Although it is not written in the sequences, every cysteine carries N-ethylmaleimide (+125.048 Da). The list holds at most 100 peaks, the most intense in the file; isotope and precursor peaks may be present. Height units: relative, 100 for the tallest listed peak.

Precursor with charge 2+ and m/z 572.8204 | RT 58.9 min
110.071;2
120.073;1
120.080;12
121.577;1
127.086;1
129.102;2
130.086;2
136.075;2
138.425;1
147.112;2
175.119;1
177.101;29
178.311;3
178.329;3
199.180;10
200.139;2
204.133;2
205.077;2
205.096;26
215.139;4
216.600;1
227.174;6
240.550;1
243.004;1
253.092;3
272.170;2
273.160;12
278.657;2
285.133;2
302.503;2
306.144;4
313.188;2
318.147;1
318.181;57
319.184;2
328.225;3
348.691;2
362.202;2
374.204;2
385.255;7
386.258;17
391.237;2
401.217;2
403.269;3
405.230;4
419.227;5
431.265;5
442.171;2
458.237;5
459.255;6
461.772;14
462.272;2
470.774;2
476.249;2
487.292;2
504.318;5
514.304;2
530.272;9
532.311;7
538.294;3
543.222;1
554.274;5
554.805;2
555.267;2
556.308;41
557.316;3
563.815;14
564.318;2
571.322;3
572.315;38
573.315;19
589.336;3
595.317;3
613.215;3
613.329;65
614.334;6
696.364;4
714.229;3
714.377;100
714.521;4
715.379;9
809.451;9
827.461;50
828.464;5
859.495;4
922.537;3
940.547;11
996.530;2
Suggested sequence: GFLLTGPPGTGK - 99%
Elemental formula: C53H85N13O15
Monoisotopic mass: 1143.6288 Da
Mass error: -2.2 ppm
Intensity explained: 74%
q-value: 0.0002
Precursor neutral mass: 1143.626 Da
Residues whose order the peaks leave open: G1-F2, G9-T10
Peak assignments: 120.08 imm(F), 129.10 y1-H2O, 130.09 y1-NH3, 147.11 y1, 177.10 a2, 199.18 int(LL-CO), 204.13 y2, 205.10 b2, 215.14 int(LT), 227.17 int(LL), 278.66 y6 2+, 318.18 b3, 319.18 b3 iso1, 328.23 int(LLT), 348.69 y8-H2O 2+, 362.20 y4, 403.27 a4, 405.23 y9-H2O 2+, 431.27 b4, 459.26 y5, 461.77 y10-H2O 2+, 462.27 y10-H2O 2+ iso1, 470.77 y10 2+, 504.32 a5, 514.30 b5-H2O, 532.31 b5, 538.29 y6-H2O, 556.31 y6, 557.32 y6 iso1, 563.82 p-H2O 2+, 564.32 p-H2O 2+ iso1, 589.34 b6, 595.32 y7-H2O, 613.33 y7, 614.33 y7 iso1, 696.36 y8-H2O, 714.38 y8, 715.38 y8 iso1, 809.45 y9-H2O, 827.46 y9, 828.46 y9 iso1, 922.54 y10-H2O, 940.55 y10

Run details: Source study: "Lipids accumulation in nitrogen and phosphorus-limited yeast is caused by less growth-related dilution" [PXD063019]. Organisms in this study: Yarrowia lipolytica and Rhodotorula toruloides. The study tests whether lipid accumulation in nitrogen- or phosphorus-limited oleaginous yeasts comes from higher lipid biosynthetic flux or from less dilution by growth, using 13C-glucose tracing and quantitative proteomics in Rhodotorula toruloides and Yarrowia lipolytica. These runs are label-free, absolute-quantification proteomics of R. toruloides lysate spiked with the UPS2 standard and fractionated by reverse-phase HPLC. Sample conditions: strain: IFO0880; material: cells; method: label-free data-dependent acquisition, Orbitrap Fusion Lumos. Proteolytic enzyme: trypsin. Frag. method: HCD.